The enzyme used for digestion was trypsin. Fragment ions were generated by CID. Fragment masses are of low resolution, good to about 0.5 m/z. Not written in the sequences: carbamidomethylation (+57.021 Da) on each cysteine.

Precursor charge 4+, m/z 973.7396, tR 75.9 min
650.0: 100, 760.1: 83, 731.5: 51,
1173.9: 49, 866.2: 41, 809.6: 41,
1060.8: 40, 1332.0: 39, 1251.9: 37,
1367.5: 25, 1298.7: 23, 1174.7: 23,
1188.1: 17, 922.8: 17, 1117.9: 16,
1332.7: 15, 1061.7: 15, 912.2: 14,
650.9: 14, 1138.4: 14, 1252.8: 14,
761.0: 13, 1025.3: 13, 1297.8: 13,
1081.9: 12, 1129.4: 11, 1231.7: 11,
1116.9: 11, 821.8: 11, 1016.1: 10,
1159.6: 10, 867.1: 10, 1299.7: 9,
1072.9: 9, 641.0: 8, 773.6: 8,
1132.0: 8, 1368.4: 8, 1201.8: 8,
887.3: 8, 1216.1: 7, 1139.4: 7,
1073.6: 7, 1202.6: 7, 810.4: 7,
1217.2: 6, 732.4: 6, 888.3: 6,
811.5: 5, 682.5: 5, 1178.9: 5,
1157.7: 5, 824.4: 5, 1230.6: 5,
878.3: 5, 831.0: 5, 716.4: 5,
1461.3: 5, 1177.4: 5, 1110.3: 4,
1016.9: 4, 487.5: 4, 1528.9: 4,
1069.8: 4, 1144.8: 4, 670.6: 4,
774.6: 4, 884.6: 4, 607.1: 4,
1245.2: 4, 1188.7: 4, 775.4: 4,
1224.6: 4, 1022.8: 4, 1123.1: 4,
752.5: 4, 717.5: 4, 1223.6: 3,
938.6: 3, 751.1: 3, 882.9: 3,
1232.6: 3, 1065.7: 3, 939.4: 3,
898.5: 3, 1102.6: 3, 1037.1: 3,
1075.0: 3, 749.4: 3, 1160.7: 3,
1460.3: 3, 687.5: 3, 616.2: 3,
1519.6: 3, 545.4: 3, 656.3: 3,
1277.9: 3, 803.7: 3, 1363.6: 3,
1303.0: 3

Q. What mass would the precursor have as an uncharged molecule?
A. Neutral mass: 3890.929 Da; formula: (m/z − 1.00728) × 4.

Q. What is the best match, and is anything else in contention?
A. EAYGKPVDIWACGVILYILLVGYPPFWDEDQHK (confidence 0.99)

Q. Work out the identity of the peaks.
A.
- 650.0: y10^2+
- 760.1: y12^2+
- 731.5: y11^2+
- 1173.9: y19^2+
- 866.2: y14^2+
- 809.6: y13^2+
- 1060.8: y17^2+
- 1332.0: y22^2+
- 1251.9: y21^2+
- 1367.5: y23^2+
- 1298.7: y10
- 1188.1: b21^2+
- 912.2: y23^3+
- 1138.4: b20^2+
- 1025.3: b18^2+
- 1297.8: b23^2+
- 1081.9: b19^2+
- 1129.4: b20-H2O^2+
- 1231.7: y31^3+
- 1116.9: y18^2+
- 1016.1: b18-H2O^2+
- 1159.6: b10
- 1299.7: y10 M+1
- 1230.6: b11
- 1160.7: b10 M+1
- 656.3: y5

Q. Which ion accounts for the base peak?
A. mz=650.0; ion=y10^2+; description=the last 10 residues (PPFWDEDQHK), charge 2+